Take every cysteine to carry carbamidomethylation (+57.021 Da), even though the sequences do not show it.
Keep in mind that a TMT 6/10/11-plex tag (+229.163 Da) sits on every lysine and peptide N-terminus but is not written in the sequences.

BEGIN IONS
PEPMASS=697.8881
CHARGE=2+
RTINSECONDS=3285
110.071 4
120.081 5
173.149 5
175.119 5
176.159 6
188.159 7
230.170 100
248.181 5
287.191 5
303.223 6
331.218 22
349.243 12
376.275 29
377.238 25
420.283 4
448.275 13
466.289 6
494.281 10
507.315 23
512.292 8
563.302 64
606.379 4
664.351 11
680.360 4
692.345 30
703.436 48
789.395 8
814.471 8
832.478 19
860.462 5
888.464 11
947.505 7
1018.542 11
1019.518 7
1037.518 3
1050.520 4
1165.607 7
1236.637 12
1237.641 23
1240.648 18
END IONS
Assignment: FADEPVMK [0.99]
Modifications: only the fixed ones
Theoretical neutral mass: 1393.7681 Da
Intensity explained: 71%
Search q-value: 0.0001
Protein: Cytochrome P450 20A1 (Cyp20a1, Q8BKE6)
Residues: 389-396
Precursor neutral mass: 1393.762 Da
Matched peaks:
ion	m/z
imm F	120.081
tag ion	230.170
a1	349.243
y1	376.275
b1	377.238
a2	420.283
b2	448.275
y2	507.315
b3	563.302
y3	606.379
a4	664.351
b4	692.345
y4	703.436
b5	789.395
y5-H2O	814.471
y5	832.478
b6	888.464
y6	947.505
y7	1018.542

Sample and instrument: Species listed for the study: Homo sapiens and Mus musculus. The proteins were cleaved with trypsin. Fragmentation mode: HCD.